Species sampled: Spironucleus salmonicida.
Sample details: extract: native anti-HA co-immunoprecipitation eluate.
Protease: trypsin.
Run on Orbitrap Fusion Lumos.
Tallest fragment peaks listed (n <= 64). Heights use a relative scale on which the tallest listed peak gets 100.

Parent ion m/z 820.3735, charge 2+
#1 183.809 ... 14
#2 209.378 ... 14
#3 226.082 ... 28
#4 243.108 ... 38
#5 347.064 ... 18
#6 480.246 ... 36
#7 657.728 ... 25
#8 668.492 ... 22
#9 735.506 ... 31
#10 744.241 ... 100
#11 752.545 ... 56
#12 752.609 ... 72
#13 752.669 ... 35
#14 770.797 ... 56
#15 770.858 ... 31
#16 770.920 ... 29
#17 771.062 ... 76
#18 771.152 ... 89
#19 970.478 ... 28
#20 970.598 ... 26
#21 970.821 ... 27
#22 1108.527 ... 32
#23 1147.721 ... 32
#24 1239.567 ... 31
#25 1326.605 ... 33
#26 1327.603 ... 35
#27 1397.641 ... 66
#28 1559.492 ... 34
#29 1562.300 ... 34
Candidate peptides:
1. NQASMNAENTVFDAK 90%
Mass error: +1.0 ppm; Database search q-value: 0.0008; Precursor neutral mass: 1638.732 Da; Order not fixed by the main ion series: N1-Q2, N6-V11, F12-K15
Annotated peaks:
  226.08 b2-NH3
  243.11 b2
  480.25 y4
  1108.53 y10
  1239.57 y11
  1326.61 y12
  1327.60 y12 isotope
  1397.64 y13